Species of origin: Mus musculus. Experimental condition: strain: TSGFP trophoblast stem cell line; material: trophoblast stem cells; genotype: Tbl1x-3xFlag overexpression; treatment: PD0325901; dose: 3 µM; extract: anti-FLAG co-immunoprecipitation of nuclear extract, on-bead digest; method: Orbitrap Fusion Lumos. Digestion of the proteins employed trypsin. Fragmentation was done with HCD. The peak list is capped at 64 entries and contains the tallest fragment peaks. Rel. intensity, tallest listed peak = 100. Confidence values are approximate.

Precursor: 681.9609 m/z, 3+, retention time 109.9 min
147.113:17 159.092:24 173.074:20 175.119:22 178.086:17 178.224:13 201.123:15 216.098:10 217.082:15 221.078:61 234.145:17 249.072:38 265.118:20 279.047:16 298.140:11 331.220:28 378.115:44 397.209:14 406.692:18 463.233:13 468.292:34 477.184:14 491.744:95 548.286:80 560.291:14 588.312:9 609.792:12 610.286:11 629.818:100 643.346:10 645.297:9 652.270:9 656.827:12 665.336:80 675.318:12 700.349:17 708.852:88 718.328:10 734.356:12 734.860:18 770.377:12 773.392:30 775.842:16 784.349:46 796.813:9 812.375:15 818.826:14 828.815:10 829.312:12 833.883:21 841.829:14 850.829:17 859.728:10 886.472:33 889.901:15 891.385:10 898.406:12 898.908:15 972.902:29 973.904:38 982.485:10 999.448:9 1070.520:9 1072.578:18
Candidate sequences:
1) VC(mmts)EVC(triox)SAYLGLHDNDRR, 0.90
Formula: C81H130N26O30S3; Theoretical neutral mass: 2042.8608 Da; Precursor mass error: +0.0 ppm; Share of listed intensity explained: 60%; Bonds covered: 15 of 16; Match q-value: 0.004; Order taken from the database: N14-D15
Fragment assignments: 175.119 is y1 | 221.078 is a2 | 249.072 is b2 | 279.047 is internal C(mmts)E | 331.220 is y2 | 378.115 is b3 | 406.692 is y6^2 | 463.233 is y7^2 | 477.184 is b4 | 491.744 is y8^2 | 548.286 is y9^2 | 560.291 is y4 | 629.818 is y10^2 | 656.827 is y11-NH3^2 | 665.336 is y11^2 | 675.318 is y5 | 708.852 is y12^2 | 775.842 is y13-NH3^2 | 784.349 is y13^2 | 812.375 is y6 | 833.883 is y14^2 | 898.406 is y15^2 | 898.908 is y15^2 M+1 | 972.902 is y16^2 | 982.485 is y8